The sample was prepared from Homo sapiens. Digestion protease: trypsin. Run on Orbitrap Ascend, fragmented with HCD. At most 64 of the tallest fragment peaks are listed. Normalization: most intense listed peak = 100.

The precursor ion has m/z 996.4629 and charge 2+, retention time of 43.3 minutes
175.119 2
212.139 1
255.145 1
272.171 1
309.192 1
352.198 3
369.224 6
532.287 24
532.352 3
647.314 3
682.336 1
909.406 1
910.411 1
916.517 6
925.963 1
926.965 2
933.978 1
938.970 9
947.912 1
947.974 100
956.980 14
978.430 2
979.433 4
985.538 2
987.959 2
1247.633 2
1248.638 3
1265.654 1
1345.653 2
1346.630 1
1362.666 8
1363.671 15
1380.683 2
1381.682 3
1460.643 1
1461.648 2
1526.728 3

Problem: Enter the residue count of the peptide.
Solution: 14 residues long.

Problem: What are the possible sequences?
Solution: [+304.2071]-ARPATDS[+79.9663]FDDYPPR
Confidence: 99%

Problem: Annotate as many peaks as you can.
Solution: 532.287: y4+, 1362.666: b10-H3PO4+, 916.517: b6+, 369.224: y3+, 352.198: y3-NH3+, 1248.638: b9-H3PO4+ iso1, 647.314: y5+, 532.352: b2+, 175.119: y1+, 1247.633: b9-H3PO4+, 978.430: y8-H3PO4+, 1461.648: b10+ iso1, 985.538: b7-H3PO4+, 272.171: y2+, 255.145: y2-NH3+, 1460.643: b10+, 909.406: y7+

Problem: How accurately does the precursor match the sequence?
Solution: Calculated m/z 996.4628 implies an error of +0.1 ppm.

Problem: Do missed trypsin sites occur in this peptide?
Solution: Zero missed sites.

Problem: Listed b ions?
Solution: b2, b6 and b10.